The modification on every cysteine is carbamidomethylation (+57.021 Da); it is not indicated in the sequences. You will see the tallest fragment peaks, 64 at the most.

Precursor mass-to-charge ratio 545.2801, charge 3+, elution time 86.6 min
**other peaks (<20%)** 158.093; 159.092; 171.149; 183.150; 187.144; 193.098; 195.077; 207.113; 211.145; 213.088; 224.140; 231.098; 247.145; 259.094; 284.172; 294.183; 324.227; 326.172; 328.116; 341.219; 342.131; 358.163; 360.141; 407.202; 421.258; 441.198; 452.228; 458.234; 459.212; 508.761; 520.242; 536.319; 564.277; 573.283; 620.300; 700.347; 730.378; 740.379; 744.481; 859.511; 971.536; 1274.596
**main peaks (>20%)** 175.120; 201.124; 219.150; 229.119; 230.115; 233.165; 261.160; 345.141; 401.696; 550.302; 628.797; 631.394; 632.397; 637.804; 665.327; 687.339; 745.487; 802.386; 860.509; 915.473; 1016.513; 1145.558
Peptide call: LFVEETIHDEFVR
How sure: very high, 99%
Modified residues: none | Share of listed intensity explained: 65% | Bonds covered: 10 of 12 | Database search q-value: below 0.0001 | From protein: 10-formyltetrahydrofolate dehydrogenase (A0A8R2M4A7) | Position in protein: 737-749 | Residues whose order the peaks leave open: L1-F2, F11-V12
Marked peaks: 158.093 [y1-NH3] | 175.120 [y1] | 201.124 [internal-VE-CO] | 213.088 [internal-ET-H2O] | 219.150 [internal-FV-CO] | 229.119 [internal-VE] | 231.098 [internal-ET] | 233.165 [a2] | 247.145 [internal-FV] | 259.094 [internal-EE] | 261.160 [b2] | 342.131 [internal-EET-H2O] | 358.163 [internal-VEE] | 360.141 [internal-EET] | 401.696 [y6 2+] | 421.258 [y3] | 458.234 [y7 2+] | 459.212 [internal-VEET] | 508.761 [y8 2+] | 550.302 [y4] | 564.277 [y9-H2O 2+] | 573.283 [y9 2+] | 628.797 [y10-H2O 2+] | 637.804 [y10 2+] | 665.327 [y5] | 687.339 [y11 2+] | 802.386 [y6] | 915.473 [y7] | 1016.513 [y8] | 1145.558 [y9] | 1274.596 [y10]

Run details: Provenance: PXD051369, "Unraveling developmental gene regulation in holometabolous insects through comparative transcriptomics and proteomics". The sample was taken from Bombyx mori. Recorded for this sample: material: whole animal; time: pupa, day 3 post-pupation; stage: pupa. Digestion was done with trypsin. Acquired on Orbitrap Exploris 480 with HCD.